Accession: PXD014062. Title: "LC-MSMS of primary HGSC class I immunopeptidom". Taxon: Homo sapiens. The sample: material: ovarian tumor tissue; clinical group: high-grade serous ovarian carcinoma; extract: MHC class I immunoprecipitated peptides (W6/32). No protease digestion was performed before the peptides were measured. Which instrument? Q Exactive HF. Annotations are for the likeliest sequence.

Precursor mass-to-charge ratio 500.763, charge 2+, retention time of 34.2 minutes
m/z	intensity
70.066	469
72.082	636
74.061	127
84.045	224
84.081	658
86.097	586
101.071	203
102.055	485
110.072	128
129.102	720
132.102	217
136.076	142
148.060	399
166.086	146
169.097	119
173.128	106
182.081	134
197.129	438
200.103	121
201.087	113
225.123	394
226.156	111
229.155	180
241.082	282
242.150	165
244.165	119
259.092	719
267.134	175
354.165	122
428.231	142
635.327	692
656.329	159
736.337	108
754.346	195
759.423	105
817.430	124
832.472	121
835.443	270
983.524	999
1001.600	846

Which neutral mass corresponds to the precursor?
999.511 Da = 2 × (m/z − 1.00728).

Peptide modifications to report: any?
No reportable modification.

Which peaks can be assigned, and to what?
70.066 P immonium; 72.082 V immonium; 74.061 T immonium; 84.045 Q-NH3 immonium; 84.081 K-NH3 immonium; 101.071 Q immonium; 110.072 H immonium; 166.086 y1; 226.156 b2; 267.134 y2; 635.327 b6; 817.430 b8-H2O; 835.443 b8

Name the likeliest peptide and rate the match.
KPSQGHVTF
Probability: 0.99

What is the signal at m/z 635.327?
It is b6 at m/z 635.327: the first 6 residues (KPSQGH), charge 1+.

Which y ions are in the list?
y1 and y2.

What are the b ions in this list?
b2, b6 and b8.